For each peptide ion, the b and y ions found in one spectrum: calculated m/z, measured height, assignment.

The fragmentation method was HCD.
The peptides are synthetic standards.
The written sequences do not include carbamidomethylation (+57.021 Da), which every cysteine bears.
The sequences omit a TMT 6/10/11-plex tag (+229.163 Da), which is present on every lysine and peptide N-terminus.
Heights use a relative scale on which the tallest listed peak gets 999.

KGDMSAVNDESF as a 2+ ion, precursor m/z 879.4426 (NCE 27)
166.086	40	y1
253.118	70	y2
382.161	10	y3
524.797	190	b6 2+
574.331	270	b7 2+
587.428	50	b1
611.231	30	y5
631.352	210	b8 2+
688.866	999	b9 2+
710.299	10	y6
753.387	899	b10 2+
759.477	140	b3
796.903	549	b11 2+
890.517	30	b4
977.549	30	b5
999.409	20	y9
1048.586	70	b6
1147.655	90	b7
1261.698	20	b8
1376.724	20	b9

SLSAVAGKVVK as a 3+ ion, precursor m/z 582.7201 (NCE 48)
317.202	949	b1
376.276	999	y1
430.286	410	b2
475.344	470	y2
494.850	80	y5 2+
517.318	729	b3
530.368	130	y6 2+
574.413	330	y3
579.902	70	y7 2+
586.874	270	b8 2+
588.355	779	b4
615.421	60	y8 2+
636.408	110	b9 2+
658.937	70	y9 2+
687.424	460	b5
715.479	70	y10 2+
758.461	220	b6
815.482	140	b7
988.692	80	y5
1059.729	80	y6

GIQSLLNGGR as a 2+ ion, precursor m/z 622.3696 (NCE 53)
175.119	639	y1
232.140	90	y2
287.192	999	b1
289.162	200	y3
400.276	699	b2
403.205	140	y4
516.289	80	y5
528.334	869	b3
615.366	709	b4
629.373	40	y6
716.405	50	y7
728.450	100	b5
844.464	30	y8

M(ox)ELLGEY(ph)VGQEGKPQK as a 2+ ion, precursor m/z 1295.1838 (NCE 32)
376.276	220	y1
377.206	70	b1
506.248	170	b2
601.387	999	y3
619.332	210	b3
732.416	300	b4
789.438	50	b5
918.480	120	b6
929.479	110	y12 2+
958.645	50	y4
986.021	60	y13 2+
994.994	60	b13 2+
1015.666	260	y5
1042.563	60	y14 2+
1107.550	90	b15 2+
1144.709	110	y6
1161.510	60	b7
1260.578	90	b8
1272.768	40	y7
1329.789	210	y8
1428.858	90	y9
1445.658	50	b10
1574.701	60	b11
1671.887	40	y10
1857.951	110	y12
1988.980	60	b13

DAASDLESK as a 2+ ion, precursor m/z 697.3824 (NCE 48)
345.197	999	b1
376.276	210	y1
416.234	490	b2
463.308	330	y2
487.271	290	b3
574.303	130	b4
592.350	120	y3
689.330	809	b5
705.434	130	y4
802.414	120	b6
820.461	20	y5
907.493	20	y6
931.457	60	b7
978.531	10	y7
1049.568	20	y8

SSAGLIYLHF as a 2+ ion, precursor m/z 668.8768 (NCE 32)
166.086	100	y1
303.145	659	y2
317.202	20	b1
404.234	20	b2
416.229	80	y3
475.271	40	b3
532.293	110	b4
579.293	50	y4
645.377	599	b5
758.461	919	b6
921.524	999	b7
1034.608	699	b8

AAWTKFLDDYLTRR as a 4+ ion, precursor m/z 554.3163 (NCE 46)
166.114	20	y2 2+
175.119	859	y1
216.638	40	y3 2+
273.180	100	y4 2+
301.207	300	b1
331.220	30	y2
354.711	999	y5 2+
372.244	539	b2
412.225	290	y6 2+
432.268	120	y3
469.738	20	y7 2+
508.818	599	b5 2+
526.280	20	y8 2+
545.352	70	y4
558.324	250	b3
582.352	160	b6 2+
599.814	20	y9 2+
638.686	20	y13 3+
638.895	30	b7 2+
659.371	120	b4
680.715	10	b13 3+
696.408	100	b8 2+
708.415	70	y5
753.922	220	b9 2+
823.442	40	y6
835.453	30	b10 2+
1020.570	20	b13 2+

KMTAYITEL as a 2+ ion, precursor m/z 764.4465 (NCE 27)
261.145	30	y2
362.192	100	y3
445.780	100	b4 2+
475.276	20	y4
527.312	450	b5 2+
583.854	779	b6 2+
587.428	20	b1
634.378	629	b7 2+
698.899	999	b8 2+
718.469	10	b2
819.516	20	b3
890.553	40	b4
1053.617	80	b5
1166.701	100	b6
1267.748	30	b7

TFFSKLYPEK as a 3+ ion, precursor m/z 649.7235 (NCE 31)
301.689	50	y3 2+
331.218	110	b1
376.276	150	y1
383.221	20	y4 2+
478.286	50	b2
505.318	30	y2
535.326	220	b5 2+
591.868	470	b6 2+
602.371	769	y3
618.392	50	y6 2+
625.355	50	b3
661.908	80	y7 2+
673.400	999	b7 2+
712.387	20	b4
735.442	100	y8 2+
765.434	220	y4
786.447	110	b9 2+
808.976	180	y9 2+
878.518	80	y5
1182.729	20	b6
1345.792	40	b7